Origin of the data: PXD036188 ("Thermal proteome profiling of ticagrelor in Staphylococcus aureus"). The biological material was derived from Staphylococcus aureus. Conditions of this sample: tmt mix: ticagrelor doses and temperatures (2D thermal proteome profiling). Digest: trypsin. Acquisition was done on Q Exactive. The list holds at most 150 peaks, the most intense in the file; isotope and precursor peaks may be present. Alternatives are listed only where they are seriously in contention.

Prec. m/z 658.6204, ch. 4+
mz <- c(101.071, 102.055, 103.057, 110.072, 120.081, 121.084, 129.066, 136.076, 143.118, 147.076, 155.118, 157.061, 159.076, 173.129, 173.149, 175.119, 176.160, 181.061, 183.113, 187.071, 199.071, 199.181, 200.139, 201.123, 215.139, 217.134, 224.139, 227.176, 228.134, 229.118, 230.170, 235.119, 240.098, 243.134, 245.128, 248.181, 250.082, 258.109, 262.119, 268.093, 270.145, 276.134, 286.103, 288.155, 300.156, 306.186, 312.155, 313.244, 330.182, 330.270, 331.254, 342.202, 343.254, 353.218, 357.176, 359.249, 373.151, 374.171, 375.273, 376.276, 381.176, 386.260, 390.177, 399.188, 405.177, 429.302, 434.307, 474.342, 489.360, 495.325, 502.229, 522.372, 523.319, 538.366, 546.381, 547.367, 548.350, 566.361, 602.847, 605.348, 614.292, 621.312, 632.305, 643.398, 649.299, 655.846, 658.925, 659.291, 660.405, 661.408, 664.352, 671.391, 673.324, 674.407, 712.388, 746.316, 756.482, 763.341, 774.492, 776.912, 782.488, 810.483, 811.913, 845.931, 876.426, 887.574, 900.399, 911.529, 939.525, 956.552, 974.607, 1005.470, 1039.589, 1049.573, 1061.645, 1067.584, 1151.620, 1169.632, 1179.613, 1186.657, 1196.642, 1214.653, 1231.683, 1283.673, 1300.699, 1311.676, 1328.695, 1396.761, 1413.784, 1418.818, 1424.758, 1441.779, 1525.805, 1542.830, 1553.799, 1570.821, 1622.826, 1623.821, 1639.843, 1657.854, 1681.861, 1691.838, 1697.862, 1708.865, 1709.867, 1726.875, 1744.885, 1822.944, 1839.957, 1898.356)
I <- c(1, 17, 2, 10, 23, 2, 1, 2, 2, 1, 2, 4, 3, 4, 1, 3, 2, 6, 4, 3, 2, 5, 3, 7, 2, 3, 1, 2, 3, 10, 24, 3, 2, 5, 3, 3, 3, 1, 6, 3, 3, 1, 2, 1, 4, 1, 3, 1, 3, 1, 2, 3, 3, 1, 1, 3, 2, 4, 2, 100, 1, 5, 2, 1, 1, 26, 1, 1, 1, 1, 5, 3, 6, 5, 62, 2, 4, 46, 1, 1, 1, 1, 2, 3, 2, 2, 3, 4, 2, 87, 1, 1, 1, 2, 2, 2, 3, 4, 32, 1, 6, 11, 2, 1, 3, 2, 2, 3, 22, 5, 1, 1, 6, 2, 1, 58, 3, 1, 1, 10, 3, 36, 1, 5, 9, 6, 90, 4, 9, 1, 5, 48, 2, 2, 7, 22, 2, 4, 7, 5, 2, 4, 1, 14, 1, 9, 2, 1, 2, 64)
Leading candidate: AK[TMT6plex]HPFEQFNLESSLIDAVK[TMT6plex]
Reliability: 99%
Modified residues: a TMT 6/10/11-plex tag on K2 and a TMT 6/10/11-plex tag on K19 | Formula: C115[13C]8H193N27[15N]2O34 | Precursor mass error: +1.9 ppm | Share of listed intensity explained: 81% | Cleavages seen: 15 of 18 | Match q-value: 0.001 | From protein: DEAD-box ATP-dependent RNA helicase CshB (cshB, A0A6G4Q2H8) | Neutral mass: 2630.452 Da | Stretches of unproven order: A1-K2, P4-F5, A17-V18
Annotation:
* 101.071 = immonium Q
* 102.055 = immonium E
* 103.057 = immonium E 13C
* 110.072 = immonium H
* 120.081 = immonium F
* 121.084 = immonium F 13C
* 159.076 = internal DA-CO
* 173.129 = internal SL-CO
* 183.113 = internal SL-H2O
* 187.071 = internal DA
* 199.181 = internal LI-CO
* 200.139 = internal NL-CO
* 201.123 = internal SL
* 215.139 = internal LE-CO
* 217.134 = internal PF-CO
* 227.176 = internal LI
* 228.134 = internal NL
* 229.118 = internal ID
* 230.170 = tag ion
* 235.119 = internal HP
* 240.098 = internal EQ-H2O
* 243.134 = internal LE
* 245.128 = internal PF
* 258.109 = internal EQ
* 262.119 = internal FN
* 270.145 = internal SSL-H2O
* 276.134 = internal QF
* 288.155 = internal SSL
* 300.156 = internal IDA
* 342.202 = internal LID
* 357.176 = internal NLE
* 359.249 = y1-NH3
* 374.171 = internal PFE
* 376.276 = y1
* 390.177 = internal QFN
* 405.177 = internal FEQ
* 429.302 = b2
* 495.325 = internal K[TMT6plex]H
* 502.229 = internal PFEQ
* 538.366 = a3
* 546.381 = y3
* 548.350 = b3-H2O
* 566.361 = b3
* 643.398 = y4-H2O
* 649.299 = internal PFEQF
* 655.846 = b9-H2O(2+)
* 661.408 = y4
* 712.388 = b10-H2O(2+)
* 756.482 = y5-H2O
* 763.341 = internal PFEQFN
* 774.492 = y5
* 776.912 = b11-H2O(2+)
* 782.488 = a5
* 810.483 = b5
* 887.574 = y6
* 911.529 = a6
* 939.525 = b6
* 974.607 = y7
* 1039.589 = a7
* 1049.573 = b7-H2O
* 1061.645 = y8
* 1067.584 = b7
* 1186.657 = a8
* 1196.642 = b8-H2O
* 1214.653 = b8
* 1300.699 = a9
* 1311.676 = b9-NH3
* 1328.695 = b9
* 1413.784 = a10
* 1424.758 = b10-NH3
* 1441.779 = b10
* 1542.830 = a11
* 1553.799 = b11-NH3
* 1570.821 = b11
* 1639.843 = b12-H2O
* 1657.854 = b12
* 1726.875 = b13-H2O
* 1744.885 = b13
* 1839.957 = b14-H2O